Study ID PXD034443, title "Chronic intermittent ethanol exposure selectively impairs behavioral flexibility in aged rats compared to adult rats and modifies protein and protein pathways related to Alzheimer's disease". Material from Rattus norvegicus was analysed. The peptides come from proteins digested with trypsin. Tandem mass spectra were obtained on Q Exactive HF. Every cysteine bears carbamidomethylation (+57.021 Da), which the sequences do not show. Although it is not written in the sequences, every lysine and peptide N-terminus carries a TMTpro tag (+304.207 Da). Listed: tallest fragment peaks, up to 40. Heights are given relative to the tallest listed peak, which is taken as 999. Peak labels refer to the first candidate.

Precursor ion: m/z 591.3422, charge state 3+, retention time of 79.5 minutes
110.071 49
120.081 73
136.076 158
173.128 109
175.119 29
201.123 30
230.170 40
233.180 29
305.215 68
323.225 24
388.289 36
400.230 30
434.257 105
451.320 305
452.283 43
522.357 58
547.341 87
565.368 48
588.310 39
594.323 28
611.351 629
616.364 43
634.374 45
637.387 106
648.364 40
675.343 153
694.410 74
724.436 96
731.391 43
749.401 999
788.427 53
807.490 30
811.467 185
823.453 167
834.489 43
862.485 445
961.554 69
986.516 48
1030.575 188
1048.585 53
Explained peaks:
internal-LS-CO	173.128
internal-LS	201.123
cleaved tag	305.215
b(1)	434.257
y(1)	451.320
b(2)	547.341
y(2)-NH3	594.323
y(2)	611.351
b(3)-H2O	616.364
b(3)	634.374
y(3)	724.436
b(4)-H2O	731.391
b(4)	749.401
y(4)	811.467
a(5)	834.489
b(5)	862.485
b(6)	961.554
b(7)-H2O	1030.575
b(7)	1048.585
Match: ELSDLVSICK 0.99
Calculated monoisotopic mass: 1771.0047 Da
Precursor error: +0.1 ppm
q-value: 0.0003
Organism: Rattus norvegicus
Observed mass: 1771.005 Da